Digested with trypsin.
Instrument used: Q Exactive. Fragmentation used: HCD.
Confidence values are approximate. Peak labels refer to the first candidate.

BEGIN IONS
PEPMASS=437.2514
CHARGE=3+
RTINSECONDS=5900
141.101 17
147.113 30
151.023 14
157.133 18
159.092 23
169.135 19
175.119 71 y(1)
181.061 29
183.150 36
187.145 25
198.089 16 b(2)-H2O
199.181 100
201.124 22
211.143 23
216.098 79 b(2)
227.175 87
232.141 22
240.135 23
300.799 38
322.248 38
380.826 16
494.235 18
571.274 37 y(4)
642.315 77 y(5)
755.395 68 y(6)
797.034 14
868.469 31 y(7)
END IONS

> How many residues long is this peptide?
Residue count: 11.

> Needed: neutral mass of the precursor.
1308.732 Da, where the mass equals 3 times (m/z − 1.00728).

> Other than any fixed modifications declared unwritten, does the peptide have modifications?
Yes, it bears carbamidomethylation on C8.

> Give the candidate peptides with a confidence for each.
1) SQLLLLAC[Carbamidomethyl]VHR (confidence 99%)